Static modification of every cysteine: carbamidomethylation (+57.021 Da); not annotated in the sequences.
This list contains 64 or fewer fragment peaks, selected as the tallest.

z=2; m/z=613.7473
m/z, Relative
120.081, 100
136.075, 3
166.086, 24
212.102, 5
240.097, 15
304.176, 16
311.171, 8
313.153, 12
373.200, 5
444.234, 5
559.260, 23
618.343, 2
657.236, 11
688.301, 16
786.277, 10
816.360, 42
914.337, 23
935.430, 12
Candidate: RFS(ph)ADEQFF
Assignment confidence: high
Modified residues: phosphorylation on S3
Chemical formula: C53H72N13O19P
Precursor error: -0.4 ppm
Matched intensity: 86%
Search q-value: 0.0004
Species: Homo sapiens
Termini: one end was not made by the enzyme
Peak annotations: 166.09 = y1; 313.15 = y2; 304.18 = b2; 657.24 = b5; 786.28 = b6; 914.34 = b7; 373.20 = b3-H3PO4; 444.23 = b4-H3PO4; 559.26 = b5-H3PO4; 688.30 = b6-H3PO4; 816.36 = b7-H3PO4; 120.08 = immonium F

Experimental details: The origin of the sample is Homo sapiens. Proteomic and phosphoproteomic profiling of a panel of AML, esophageal and hepatocellular carcinoma cell lines, each grown in three independent cultures, to train a machine learning model that ranks anti-cancer drugs by efficacy. Runs are basal profiles without drug treatment. Conditions of this sample: material: cancer cell line. For digestion, trypsin was used. The instrument in this experiment was Q Exactive Plus.